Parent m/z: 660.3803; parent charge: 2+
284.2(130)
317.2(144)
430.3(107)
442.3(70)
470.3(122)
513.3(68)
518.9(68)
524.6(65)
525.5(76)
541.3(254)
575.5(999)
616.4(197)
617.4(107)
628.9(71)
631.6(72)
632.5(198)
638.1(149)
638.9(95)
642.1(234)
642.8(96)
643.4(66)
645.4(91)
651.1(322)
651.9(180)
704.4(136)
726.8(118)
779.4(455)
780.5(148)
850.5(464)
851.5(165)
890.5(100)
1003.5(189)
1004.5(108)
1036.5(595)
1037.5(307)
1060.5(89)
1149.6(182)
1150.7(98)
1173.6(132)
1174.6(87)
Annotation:
317.2  y3 +GLK
430.3  y4 +L
616.4  y5 +W
779.4  y6 +Y
850.5  y7 +A
1036.5  y8 +W
518.9  y8++
1149.6  y9 +I
575.5  y9++
284.2  b3 +AVI
470.3  b4 +W
541.3  b5 +A
704.4  b6 +Y
890.5  b7 +W
1003.5  b8 +L
1060.5  b9 +G
1173.6  b10 +L
442.3  a4
513.3  a5
651.1  p-H2O++
780.5  y6 iso1
851.5  y7 iso1
1004.5  b8 iso1
1037.5  y8 iso1
1150.7  y9 iso1
1174.6  b10 iso1
Best hit: AVIWAYWLGLK
Estimated confidence: 99%
Molecular formula: C68H98N14O13
Calculated monoisotopic mass: 1318.7438 Da
Precursor mass error: +1.7 ppm
Backbone bonds with an ion: 9 of 10
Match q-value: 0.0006
Measured neutral mass: 1318.746 Da
Order not shown by the fragments: A1-V2

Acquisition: Conditions of this sample: run type: standard; material: synthetic tryptic peptide pool. Mass spectrometer: Orbitrap Fusion ETD. Fragmentation method: CID. Fragment tolerance: 0.5 m/z. No biological sample was used; the peptides were synthesised.